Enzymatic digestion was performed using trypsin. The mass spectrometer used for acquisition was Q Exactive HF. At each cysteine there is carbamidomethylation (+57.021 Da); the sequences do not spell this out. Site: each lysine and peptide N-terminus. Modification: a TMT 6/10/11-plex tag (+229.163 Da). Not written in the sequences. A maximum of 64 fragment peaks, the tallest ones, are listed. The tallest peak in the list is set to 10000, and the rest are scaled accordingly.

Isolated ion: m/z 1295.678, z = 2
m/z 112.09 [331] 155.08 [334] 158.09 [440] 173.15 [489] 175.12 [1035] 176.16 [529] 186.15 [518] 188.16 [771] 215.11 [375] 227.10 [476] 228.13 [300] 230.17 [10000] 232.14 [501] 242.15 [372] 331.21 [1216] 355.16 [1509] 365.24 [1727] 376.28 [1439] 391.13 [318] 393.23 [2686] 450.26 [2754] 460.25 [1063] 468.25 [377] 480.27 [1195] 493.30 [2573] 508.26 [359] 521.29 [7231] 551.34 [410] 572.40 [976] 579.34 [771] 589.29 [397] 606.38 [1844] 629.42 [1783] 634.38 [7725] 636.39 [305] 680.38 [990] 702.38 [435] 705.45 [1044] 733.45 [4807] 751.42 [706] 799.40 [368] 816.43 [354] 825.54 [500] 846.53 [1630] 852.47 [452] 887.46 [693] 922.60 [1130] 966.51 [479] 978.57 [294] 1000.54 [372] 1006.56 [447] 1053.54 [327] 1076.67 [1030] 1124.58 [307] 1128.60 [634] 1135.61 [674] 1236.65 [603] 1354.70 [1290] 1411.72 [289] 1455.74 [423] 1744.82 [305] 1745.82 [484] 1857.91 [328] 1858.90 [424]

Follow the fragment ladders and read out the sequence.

The precursor appears at m/z 1295.678 with charge 2+; its neutral mass is 2589.341 Da.

For the y series, read from the C-terminus and start from water plus a proton (19.018):
y1 175.12: +156.10 = R
y2 232.14: +57.02 = G
y3 331.21: +99.07 = V
y4 460.25: +129.04 = E
y5 589.29: +129.04 = E
y6 702.38: +113.09 = L/I
y8 887.46: +185.08 = perhaps A + N, or G + Q (order unknown)
y9 1000.54: +113.08 = L/I
y10 1128.60: +128.06 = Q
y12 1354.70: +226.10 = perhaps E + P (order unknown)
y13 1455.74: +101.04 = T
y15 1744.82: +289.08 = perhaps C(+57.02) + E (order unknown)
y16 1857.91: +113.09 = L/I
Subtract the last y ion from the whole peptide (MH+): 732.44 = a gap, not read here

The b series is read from the N-terminus and starts from a proton (1.007):
b1 393.23: +392.22 = Y with the terminal +229.16
b2 450.26: +57.03 = G
b3 521.29: +71.03 = A
b4 634.38: +113.09 = L/I
b5 733.45: +99.07 = V
b6 846.53: +113.08 = L/I
b7 1006.56: +160.03 = C(+57.02)
b8 1135.61: +129.05 = E
b9 1236.65: +101.04 = T

From these steps alone: YGALVLCET[gap 226.10]QL[gap 185.08]LEEVGR. Mass does not tell L from I, so L stands for either.

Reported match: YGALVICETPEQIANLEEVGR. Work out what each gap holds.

226.10: PE, 226.095 by calculation
185.08: AN, 185.080 by calculation
Peptide mass: 2589.331 Da (calculated).

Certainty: almost certain, 99%
Interpreted peaks: 112.09 imm. R-NH3 | 158.09 y1-NH3 | 175.12 y1 | 215.11 y2-NH3 | 227.10 PE internal | 228.13 NL internal | 230.17 tag ion | 232.14 y2 | 242.15 QI internal | 331.21 y3 | 355.16 PEQ internal | 365.24 a1 | 391.13 CET internal | 393.23 b1 | 450.26 b2 | 460.25 y4 | 468.25 PEQI internal | 493.30 a3 | 521.29 b3 | 589.29 y5 | 606.38 a4 | 634.38 b4 | 702.38 y6 | 705.45 a5 | 733.45 b5 | 799.40 y7-NH3 | 846.53 b6 | 887.46 y8 | 978.57 a7 | 1000.54 y9 | 1006.56 b7 | 1128.60 y10 | 1135.61 b8 | 1236.65 b9 | 1354.70 y12 | 1455.74 y13 | 1744.82 y15 | 1745.82 y15 M+1 | 1857.91 y16 | 1858.90 y16 M+1